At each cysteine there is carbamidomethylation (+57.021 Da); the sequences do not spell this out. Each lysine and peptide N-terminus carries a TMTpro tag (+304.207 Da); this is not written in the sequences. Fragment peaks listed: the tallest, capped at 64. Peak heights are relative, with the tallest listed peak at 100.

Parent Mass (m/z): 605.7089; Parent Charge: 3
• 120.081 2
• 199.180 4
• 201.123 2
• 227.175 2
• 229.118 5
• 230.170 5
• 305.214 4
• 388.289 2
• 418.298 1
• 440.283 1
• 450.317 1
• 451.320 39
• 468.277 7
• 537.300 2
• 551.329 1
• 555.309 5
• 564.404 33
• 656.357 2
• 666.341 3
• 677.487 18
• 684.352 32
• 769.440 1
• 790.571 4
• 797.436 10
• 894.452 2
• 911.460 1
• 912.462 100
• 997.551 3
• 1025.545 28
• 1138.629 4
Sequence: YSEIDIILLK
Est. probability: 0.99
Chemical formula: C73[13C]14H145N13[15N]4O23; Matched intensity: 96%; Cleavages seen: 9 of 9; Species: Mus musculus; Observed mass: 1814.105 Da
What each peak is: 451.320 = y1, 564.404 = y2, 677.487 = y3, 790.571 = y4, 468.277 = b1, 555.309 = b2, 684.352 = b3, 797.436 = b4, 912.462 = b5, 1025.545 = b6, 1138.629 = b7, 537.300 = b2-18, 666.341 = b3-18, 894.452 = b5-18, 440.283 = a1, 656.357 = a3, 769.440 = a4, 997.551 = a6, 199.180 = internal II-28, 201.123 = internal ID-28, 227.175 = internal II, 229.118 = internal ID, 305.214 = tag ion

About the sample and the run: The sample comes from Mus musculus. Proteolytic enzyme: trypsin. Run on Orbitrap Fusion Lumos.